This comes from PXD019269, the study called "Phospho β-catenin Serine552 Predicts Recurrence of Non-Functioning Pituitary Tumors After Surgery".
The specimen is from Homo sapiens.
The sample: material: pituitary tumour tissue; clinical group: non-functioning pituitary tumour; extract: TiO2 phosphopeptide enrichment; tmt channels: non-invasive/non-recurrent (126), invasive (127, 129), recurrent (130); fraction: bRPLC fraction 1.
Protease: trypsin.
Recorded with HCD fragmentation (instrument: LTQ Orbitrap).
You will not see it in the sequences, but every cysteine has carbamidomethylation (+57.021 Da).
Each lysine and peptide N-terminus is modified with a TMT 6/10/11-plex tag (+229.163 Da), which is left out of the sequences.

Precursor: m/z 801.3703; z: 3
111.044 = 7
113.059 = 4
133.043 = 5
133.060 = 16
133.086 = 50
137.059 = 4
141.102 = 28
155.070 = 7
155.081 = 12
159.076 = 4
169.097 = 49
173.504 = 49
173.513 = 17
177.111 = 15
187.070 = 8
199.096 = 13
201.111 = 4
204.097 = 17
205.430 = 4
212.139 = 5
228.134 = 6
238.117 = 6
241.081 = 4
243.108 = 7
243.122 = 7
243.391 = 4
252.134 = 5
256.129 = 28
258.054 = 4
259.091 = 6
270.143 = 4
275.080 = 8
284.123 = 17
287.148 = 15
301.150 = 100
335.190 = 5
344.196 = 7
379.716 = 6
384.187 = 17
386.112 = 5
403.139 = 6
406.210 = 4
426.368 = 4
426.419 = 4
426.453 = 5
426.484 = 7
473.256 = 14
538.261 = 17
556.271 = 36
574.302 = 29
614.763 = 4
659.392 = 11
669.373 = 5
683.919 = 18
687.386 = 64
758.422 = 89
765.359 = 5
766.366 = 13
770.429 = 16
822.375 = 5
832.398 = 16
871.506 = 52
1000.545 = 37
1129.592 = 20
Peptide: DQTIALEECNQEGEPGTPAN, confident, 99%
PTMs: only the fixed ones; Calculated monoisotopic mass: 2401.0906 Da; Precursor mass error: -0.7 ppm; Bond coverage: 11 of 19; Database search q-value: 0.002; Species: Homo sapiens; Cleavage: one end was not made by the enzyme
Interpreted peaks:
ion	m/z
y3	301.150
b5	758.422
b4	687.386
b6	871.506
int PA	169.097
b7	1000.545
y6	556.271
b3	574.302
int PGT	256.129
int PA-CO	141.102
b8	1129.592
y4-H2O	384.187
y2	204.097
y3-NH3	284.123
y6-H2O	538.261
y1	133.060
b2	473.256
int PG	155.081
a4	659.392
y2-NH3	187.070
int CN	275.080
int NQ	243.108
int PGT-H2O	238.117
int EE	259.091
int CNQ	403.139
int TPA-H2O	252.134
imm(C(cam))	133.043
b4-H2O	669.373
int EE-H2O	241.081
int TPA	270.143
int GT	159.076